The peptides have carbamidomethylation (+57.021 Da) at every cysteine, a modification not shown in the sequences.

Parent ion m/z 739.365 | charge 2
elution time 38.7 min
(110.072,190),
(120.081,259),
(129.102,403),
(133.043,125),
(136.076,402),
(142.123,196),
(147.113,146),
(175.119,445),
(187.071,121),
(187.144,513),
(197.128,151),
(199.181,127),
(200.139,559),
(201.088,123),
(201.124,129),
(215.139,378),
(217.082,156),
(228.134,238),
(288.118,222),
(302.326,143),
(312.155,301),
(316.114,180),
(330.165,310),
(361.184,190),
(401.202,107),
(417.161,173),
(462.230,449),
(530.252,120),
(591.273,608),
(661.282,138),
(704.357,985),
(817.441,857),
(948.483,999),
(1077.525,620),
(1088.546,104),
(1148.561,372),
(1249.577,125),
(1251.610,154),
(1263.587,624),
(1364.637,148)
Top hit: LTDAEMLLETGER
Match confidence: near certain, 99%
Theoretical neutral mass: 1476.7130 Da
Backbone bonds with an ion: 11 of 12
From protein: Protein 21.1 (QR46_3980, A0A132NQP7)
Position in protein: 305-317
Organism: Giardia duodenalis
Observed mass: 1476.715 Da
Residues the ladder does not order: G11-E12
Matched peaks: y1 at 175.119, DA internal at 187.071, a2 at 187.144, b2-H2O at 197.128, AE internal at 201.088, b2 at 215.139, TD internal at 217.082, TDA internal at 288.118, b3-H2O at 312.155, DAE internal at 316.114, b3 at 330.165, y3 at 361.184, b4 at 401.202, TDAE internal at 417.161, y4 at 462.230, y5 at 591.273, b6 at 661.282, y6 at 704.357, y7 at 817.441, y8 at 948.483, y9 at 1077.525, y10 at 1148.561, y11 at 1263.587, y12 at 1364.637

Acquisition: This one is from Giardia duodenalis assemblage B. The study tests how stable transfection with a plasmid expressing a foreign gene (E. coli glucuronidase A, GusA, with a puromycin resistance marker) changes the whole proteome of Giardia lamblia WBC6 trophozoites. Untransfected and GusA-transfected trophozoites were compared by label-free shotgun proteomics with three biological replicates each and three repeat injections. Experimental condition: strain: WBC6; material: trophozoites; genotype: wild type (untransfected); medium: modified TYI-S-33. Proteolysis was carried out with trypsin. Fragmentation: HCD; instrument: Q Exactive HF.